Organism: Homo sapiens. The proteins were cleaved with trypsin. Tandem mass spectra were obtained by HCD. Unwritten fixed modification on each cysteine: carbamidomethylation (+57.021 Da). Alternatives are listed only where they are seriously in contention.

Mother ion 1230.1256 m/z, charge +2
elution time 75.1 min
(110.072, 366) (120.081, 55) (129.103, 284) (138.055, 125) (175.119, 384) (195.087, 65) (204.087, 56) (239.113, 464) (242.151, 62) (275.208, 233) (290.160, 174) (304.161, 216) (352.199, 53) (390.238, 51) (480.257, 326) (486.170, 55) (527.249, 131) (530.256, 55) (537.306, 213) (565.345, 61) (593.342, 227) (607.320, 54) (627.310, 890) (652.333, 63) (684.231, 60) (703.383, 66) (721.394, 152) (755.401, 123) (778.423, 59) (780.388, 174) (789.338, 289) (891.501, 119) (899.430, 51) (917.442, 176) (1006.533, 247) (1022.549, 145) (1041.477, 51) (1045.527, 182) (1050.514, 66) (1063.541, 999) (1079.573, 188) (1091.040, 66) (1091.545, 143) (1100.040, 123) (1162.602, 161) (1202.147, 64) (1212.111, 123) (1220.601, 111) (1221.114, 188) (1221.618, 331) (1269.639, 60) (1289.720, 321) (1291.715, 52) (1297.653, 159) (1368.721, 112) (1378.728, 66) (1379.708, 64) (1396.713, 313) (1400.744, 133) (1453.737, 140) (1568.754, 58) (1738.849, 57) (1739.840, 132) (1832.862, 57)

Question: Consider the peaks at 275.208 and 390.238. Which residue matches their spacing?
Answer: The residue matching the gap of 115.030 is aspartate (D), residue mass 115.027.

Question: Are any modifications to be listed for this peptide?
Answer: None.

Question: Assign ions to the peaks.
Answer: 275.208 = y_2, 390.238 = y_3, 537.306 = y_4, 652.333 = y_5, 780.388 = y_6, 1063.541 = y_9, 1162.602 = y_10, 1453.737 = y_13, 1568.754 = y_14, 1738.849 = y_16, 239.113 = b_2, 352.199 = b_3, 480.257 = b_4, 593.342 = b_5, 721.394 = b_6, 778.423 = b_7, 891.501 = b_8, 1006.533 = b_9, 1297.653 = b_12, 1396.713 = b_13, 129.103 = y_1-H2O, 1045.527 = y_9-H2O, 703.383 = b_6-H2O, 1378.728 = b_13-H2O, 1379.708 = b_13-NH3, 565.345 = a_5, 1368.721 = a_13, 1221.114 = parent-H2O^2, 1221.618 = parent-NH3^2, 242.151 = int. LQ, 527.249 = int. PSVQD, 110.072 = H immonium, 120.081 = F immonium

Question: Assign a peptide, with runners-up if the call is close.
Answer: HTLQLQGLDSGFVPSVQDFDKK
ID confidence: 90%

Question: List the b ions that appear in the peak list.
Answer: b2, b3, b4, b5, b6, b7, b8, b9, b12 and b13.